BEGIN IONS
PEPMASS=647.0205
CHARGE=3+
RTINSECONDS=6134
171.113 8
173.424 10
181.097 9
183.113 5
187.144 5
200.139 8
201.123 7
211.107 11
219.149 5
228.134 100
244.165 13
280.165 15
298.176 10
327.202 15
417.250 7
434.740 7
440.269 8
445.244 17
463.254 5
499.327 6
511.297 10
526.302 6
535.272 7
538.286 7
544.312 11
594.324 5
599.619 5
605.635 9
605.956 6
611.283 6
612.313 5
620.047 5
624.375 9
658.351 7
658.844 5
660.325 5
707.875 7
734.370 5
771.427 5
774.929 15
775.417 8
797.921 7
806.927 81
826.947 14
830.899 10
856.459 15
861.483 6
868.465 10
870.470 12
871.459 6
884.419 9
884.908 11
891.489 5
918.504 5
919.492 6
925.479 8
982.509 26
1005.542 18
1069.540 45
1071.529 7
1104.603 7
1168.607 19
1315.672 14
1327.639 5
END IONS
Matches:
* INVPTVFVSGGPM(ox)LAGHVK (prob. 99%)
PTMs: oxidation on M13
Elemental formula: C88H143N23O24S
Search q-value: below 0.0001
Peak assignments: 440.269 = y4, 511.297 = y5, 868.465 = y8, 434.740 = y8(2+), 925.479 = y9, 463.254 = y9(2+), 982.509 = y10, 1069.540 = y11, 535.272 = y11(2+), 1168.607 = y12, 658.351 = y13(2+), 707.875 = y14(2+), 806.927 = y16(2+), 538.286 = y16(3+), 856.459 = y17(2+), 228.134 = b2, 327.202 = b3, 624.375 = b6, 771.427 = b7, 1315.672 = b13, 1005.542 = y11-CH4SO, 774.929 = y16-CH4SO(2+), 797.921 = y16-H2O(2+), 211.107 = b2-NH3, 200.139 = a2, 183.113 = internal-TV-H2O, 201.123 = internal-TV, 280.165 = internal-VPT-H2O, 298.176 = internal-VPT, 445.244 = internal-PTVF, 544.312 = internal-PTVFV

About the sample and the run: Recorded for this sample: material: cell lysate; treatment: vehicle (DMSO); time: 4 h. Cleaved with trypsin. Mass spectrometer used: Orbitrap Fusion.